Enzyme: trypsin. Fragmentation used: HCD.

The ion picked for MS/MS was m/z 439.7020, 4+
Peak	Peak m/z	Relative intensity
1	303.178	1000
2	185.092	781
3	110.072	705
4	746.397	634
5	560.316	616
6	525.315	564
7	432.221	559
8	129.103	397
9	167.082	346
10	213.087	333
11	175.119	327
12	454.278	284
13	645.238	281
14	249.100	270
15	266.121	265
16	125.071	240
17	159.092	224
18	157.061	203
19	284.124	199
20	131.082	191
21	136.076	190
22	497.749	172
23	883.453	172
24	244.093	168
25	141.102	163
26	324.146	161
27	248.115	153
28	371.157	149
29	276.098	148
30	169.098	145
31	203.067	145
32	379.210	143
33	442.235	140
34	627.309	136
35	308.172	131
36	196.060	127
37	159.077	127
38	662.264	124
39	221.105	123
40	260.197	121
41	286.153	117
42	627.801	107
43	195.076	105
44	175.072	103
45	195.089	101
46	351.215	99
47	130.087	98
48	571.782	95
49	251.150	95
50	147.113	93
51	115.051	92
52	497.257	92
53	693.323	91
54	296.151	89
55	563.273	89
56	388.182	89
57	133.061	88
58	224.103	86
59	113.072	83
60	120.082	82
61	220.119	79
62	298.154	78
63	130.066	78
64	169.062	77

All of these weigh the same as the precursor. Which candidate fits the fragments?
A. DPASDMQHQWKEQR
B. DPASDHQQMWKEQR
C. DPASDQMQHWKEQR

Answer: C

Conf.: firm, 99%
Peak labels:
110.072 → H immonium
131.082 → internal AS-28
141.102 → internal PA-28
159.077 → internal AS
159.092 → W immonium
169.098 → internal PA
175.072 → internal SD-28
175.119 → y1
185.092 → a2
195.076 → b2-18
203.067 → internal SD
213.087 → b2
244.093 → internal DQ
284.124 → b3
286.153 → y2-17
296.151 → internal HW-28
303.178 → y2
324.146 → internal HW
371.157 → b4
432.221 → y3
442.235 → y6(2+)
497.257 → y7-18(2+)
497.749 → y7-17(2+)
560.316 → y4
563.273 → y8-17(2+)
571.782 → y8(2+)
693.323 → y10(2+)
746.397 → y5
883.453 → y6